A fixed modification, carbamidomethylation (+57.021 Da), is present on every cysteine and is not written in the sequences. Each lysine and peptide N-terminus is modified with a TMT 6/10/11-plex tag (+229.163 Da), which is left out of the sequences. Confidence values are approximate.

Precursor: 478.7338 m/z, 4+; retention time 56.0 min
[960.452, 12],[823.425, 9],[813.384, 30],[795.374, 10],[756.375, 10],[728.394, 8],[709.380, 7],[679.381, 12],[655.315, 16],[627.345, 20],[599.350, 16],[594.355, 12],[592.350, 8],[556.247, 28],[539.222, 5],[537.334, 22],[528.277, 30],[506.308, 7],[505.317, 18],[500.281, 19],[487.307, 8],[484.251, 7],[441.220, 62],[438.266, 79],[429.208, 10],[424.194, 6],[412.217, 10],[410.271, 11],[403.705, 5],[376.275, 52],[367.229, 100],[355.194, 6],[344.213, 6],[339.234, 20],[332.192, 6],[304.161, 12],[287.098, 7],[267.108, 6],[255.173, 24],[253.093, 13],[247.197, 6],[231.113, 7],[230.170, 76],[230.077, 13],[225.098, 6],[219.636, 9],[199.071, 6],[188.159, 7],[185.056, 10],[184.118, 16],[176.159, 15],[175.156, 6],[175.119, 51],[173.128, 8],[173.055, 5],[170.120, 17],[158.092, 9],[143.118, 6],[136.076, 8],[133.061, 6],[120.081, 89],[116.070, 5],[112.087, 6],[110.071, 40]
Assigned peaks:
y1: 175.119
y2: 304.161
y3: 441.220
y4: 556.247
y5: 655.315
y7: 813.384
y8: 960.452
b1: 367.229
b1 2+: 184.118
b2: 438.266
b2 2+: 219.636
b3: 537.334
b4: 594.355
b5: 709.380
b5 2+: 355.194
b6: 823.425
b6 2+: 412.217
y1-NH3: 158.092
y3-NH3: 424.194
y4-NH3: 539.222
y7-H2O: 795.374
b6-NH3 2+: 403.705
a1: 339.234
a2: 410.271
internal-GN(deam): 173.055
internal-DH-CO: 225.098
internal-N(deam)N: 230.077
internal-DH: 253.093
internal-HE: 267.108
internal-GN(deam)N: 287.098
immonium H: 110.071
immonium R-NH3: 112.087
immonium F: 120.081
tag ion: 230.170
Putative peptide: HAVGN(deam)NEFGTVDHER
Certainty: 0.95
Runners-up: none
Mods: deamidation on N5
Calculated monoisotopic mass: 1910.9074 Da
Intensity explained: 69%
Bond coverage: 13 of 14
Species: Homo sapiens
Measured neutral mass: 1910.906 Da
Residues the ladder does not order: G9-T10

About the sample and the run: Sample organism: Homo sapiens. Four biliary tract cancer cell lines were treated with the LAT1-specific inhibitor JPH203 to examine changes in protein expression and phosphorylation signalling. Treated and control samples of each cell line were labelled with tandem mass tags and analysed as whole proteome and as IMAC-enriched phosphoproteome, each labelled set split into several fractions. Conditions of this sample: strain: KKU-213; material: biliary tract cancer cells; extract: whole proteome. The protein sample was treated with trypsin for digestion. The instrument was Q Exactive.